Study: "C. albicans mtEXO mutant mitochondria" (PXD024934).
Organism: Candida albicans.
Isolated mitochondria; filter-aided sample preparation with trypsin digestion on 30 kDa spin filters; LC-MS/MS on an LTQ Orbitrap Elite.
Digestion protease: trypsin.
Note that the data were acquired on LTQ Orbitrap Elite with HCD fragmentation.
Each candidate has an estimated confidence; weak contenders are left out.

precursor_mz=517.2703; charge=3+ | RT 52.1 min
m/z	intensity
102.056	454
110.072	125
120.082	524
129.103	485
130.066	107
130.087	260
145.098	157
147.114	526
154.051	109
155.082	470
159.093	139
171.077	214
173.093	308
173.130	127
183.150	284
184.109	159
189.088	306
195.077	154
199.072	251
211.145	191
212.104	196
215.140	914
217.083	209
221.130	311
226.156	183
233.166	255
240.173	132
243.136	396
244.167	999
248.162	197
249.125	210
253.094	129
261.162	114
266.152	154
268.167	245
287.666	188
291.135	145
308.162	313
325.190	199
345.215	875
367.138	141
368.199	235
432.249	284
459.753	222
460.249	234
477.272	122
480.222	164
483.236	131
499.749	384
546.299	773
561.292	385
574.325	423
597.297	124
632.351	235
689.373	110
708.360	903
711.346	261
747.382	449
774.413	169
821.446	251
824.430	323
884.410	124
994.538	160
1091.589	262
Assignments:
y1	147.114
y2	248.162
y3	345.215
y5	597.297
y6	711.346
y7	824.430
y9	994.538
y10	1091.589
y10^2	546.299
b2	243.136
y1-18	129.103
y1-17	130.087
b7-18	708.360
b8-18	821.446
a2	215.140
int. PGI	268.167
int. NHD	367.138
int. LNHD	480.222
int. PGILNH	632.351
E immonium	102.056
H immonium	110.072
Peptide: LESEPGILNHDPTK
Reliability: 99%
Lower-ranked matches: n/a
Mods: none
Mass error: +6.9 ppm
Protein match: Glycine cleavage system H protein (GCV3, Q5AKX1)
Residues: 126-139
Species: Candida albicans
Residues the ladder does not order: L1-E2, S3-E4, G6-I7, H10-D11